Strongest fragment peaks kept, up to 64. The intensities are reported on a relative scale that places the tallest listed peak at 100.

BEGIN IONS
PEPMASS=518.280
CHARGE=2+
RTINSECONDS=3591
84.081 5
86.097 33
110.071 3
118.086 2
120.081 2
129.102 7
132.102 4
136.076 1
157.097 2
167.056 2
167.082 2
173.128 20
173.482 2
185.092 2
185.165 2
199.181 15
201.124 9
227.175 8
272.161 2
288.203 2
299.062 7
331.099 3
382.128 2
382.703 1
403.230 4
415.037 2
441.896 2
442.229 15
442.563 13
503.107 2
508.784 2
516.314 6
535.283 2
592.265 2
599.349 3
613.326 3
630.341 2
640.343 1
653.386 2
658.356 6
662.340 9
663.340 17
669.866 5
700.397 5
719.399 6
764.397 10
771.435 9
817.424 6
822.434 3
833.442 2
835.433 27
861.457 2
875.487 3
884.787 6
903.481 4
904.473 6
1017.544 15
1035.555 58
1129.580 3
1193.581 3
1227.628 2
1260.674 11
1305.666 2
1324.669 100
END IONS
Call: SLATM[+15.9949]IDRI
Est. probability: 99%
Mods: oxidation on M5 | Intensity explained: 38% | Bonds covered: 6 of 8 | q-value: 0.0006 | Protein's organism: Homo sapiens | Precursor neutral mass: 1034.545 Da | Stretches of unproven order: S1-L2, T4-M5
Peak labels:
imm(L/I)	86.097
y1	132.102
a2	173.128
b2	201.124
b3	272.161
y2	288.203
y6++	382.703
y3	403.230
y4	516.314
y5-CH4SO	599.349
y6-CH4SO	700.397
y6	764.397
y7-CH4SO	771.435
y7-H2O	817.424
y7	835.433
prec	1035.555

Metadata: Sample from Homo sapiens. Conditions of this sample: run type: fraction series; strain: SK-N-MC expressing HLA-A*02:01; material: cells; health: Ewing sarcoma; treatment: untreated; extract: HLA class I peptides (bb7.2 immunoprecipitation); fraction: 2. Protease: none. Instrument = Orbitrap Fusion.